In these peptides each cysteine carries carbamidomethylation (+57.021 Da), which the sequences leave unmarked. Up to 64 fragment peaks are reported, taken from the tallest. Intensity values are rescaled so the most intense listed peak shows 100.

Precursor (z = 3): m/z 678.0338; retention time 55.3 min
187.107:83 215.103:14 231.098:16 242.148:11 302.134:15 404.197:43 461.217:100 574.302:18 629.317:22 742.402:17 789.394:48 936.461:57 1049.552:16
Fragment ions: 187.107 -> a2+, 215.103 -> b2+, 231.098 -> int TE, 242.148 -> int LQ, 302.134 -> int TEA, 404.197 -> y3+, 461.217 -> y4+, 574.302 -> y5+, 629.317 -> b6+, 742.402 -> b7+, 789.394 -> y7+, 936.461 -> y8+, 1049.552 -> y9+
Call: DVTEALILQLFSQIGPCK, very high, 99%
PTMs: only the fixed ones
Chemical formula: C91H150N22O28S
Mass error: +4.2 ppm
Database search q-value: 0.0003
Protein: Cytotoxic granule associated RNA binding protein TIA1 (TIA1, P31483)
Measured neutral mass: 2031.080 Da
Residues the ladder does not order: D1-V2, T3-L6, L8-Q9, S12-Q13, P16-K18

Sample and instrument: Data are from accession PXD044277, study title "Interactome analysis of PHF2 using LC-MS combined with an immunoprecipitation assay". The specimen is from Homo sapiens. Sample conditions: strain: HepG2; material: cells; genotype: overexpression of Flag/SBP-tagged PHF2; extract: anti-Flag affinity pull-down; treatment: bait: Flag/SBP-PHF2. Proteins were proteolysed with trypsin. Instrument: Q Exactive (fragmentation by HCD).